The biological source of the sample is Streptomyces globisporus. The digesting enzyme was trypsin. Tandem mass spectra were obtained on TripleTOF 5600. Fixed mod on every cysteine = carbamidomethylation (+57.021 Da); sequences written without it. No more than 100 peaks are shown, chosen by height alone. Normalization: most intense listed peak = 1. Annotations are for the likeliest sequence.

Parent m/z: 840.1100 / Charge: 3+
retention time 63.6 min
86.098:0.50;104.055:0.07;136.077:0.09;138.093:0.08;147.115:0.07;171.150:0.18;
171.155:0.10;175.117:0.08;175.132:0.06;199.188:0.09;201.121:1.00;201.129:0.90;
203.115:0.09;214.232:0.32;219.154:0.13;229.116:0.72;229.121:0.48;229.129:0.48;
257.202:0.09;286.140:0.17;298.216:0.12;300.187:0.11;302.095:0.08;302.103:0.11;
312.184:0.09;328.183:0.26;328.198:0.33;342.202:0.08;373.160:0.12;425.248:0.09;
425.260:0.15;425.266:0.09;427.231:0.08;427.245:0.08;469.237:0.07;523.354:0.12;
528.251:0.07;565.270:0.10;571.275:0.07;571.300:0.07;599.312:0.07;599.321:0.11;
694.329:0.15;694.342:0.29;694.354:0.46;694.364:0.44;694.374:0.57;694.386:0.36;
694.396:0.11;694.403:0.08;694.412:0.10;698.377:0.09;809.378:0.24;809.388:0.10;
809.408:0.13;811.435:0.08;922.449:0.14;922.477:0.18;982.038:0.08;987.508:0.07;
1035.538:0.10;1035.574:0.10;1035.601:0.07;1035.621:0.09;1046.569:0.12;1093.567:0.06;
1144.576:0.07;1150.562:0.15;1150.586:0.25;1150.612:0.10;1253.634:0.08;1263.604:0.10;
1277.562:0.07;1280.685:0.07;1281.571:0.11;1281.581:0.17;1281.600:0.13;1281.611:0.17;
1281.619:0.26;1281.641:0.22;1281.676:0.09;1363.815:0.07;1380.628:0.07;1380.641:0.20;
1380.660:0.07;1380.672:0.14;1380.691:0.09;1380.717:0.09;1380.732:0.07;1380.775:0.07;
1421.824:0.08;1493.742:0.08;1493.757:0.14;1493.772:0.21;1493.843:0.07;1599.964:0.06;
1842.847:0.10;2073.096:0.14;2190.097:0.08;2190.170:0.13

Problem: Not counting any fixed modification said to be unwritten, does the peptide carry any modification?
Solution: No, nothing to report.

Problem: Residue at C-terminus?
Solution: It is arginine (R).

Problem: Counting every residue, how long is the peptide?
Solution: It contains 23 residues.

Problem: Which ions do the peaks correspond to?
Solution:
- y1 +R, 175.117
- y2 +H, 312.184
- y3 +L, 425.260
- y6 +GPD, 694.364
- y7 +D, 809.388
- y8 +I, 922.477
- y9 +L, 1035.574
- y10 +D, 1150.586
- y11 +M, 1281.619
- y12 +V, 1380.691
- y13 +L, 1493.772
- y18(2+), 982.038
- b2 +DL, 229.116
- b3 +V, 328.183
- y11-18, 1263.604
- a2, 201.121
- a3, 300.187
- internal-VEG, 286.140
- internal-EGD, 302.095
- internal-DLL, 342.202
- Imm-L/I, 86.098
- Imm-M, 104.055

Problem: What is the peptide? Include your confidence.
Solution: DLVVEGDLLALVMDLIDGPDLHR
Match confidence: firm

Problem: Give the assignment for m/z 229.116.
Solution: Peak m/z 229.116 -> b2: the first 2 residues (DL), charge 1+.

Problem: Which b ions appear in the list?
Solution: b2 and b3.